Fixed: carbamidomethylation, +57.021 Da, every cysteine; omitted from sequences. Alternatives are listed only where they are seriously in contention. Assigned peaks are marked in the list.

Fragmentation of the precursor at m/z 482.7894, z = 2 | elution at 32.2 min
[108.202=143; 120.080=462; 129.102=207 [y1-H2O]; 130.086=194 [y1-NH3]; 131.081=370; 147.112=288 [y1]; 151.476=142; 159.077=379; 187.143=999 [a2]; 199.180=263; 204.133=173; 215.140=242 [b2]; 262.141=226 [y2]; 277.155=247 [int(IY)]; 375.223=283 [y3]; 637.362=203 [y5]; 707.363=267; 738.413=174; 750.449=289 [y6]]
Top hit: TLIYVIDK (99%)
Modified residues: none; Formula: C46H77N9O13; Calculated mass: 963.5641 Da; Precursor mass error: +0.2 ppm; Intensity explained: 57%; Bond coverage: 5 of 7; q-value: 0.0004; Order taken from the database: T1-L2, Y4-V5

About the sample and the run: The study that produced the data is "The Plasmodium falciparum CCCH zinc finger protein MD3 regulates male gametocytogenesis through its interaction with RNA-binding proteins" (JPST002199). Digestion of the proteins employed trypsin. MS2 fragmentation method: HCD.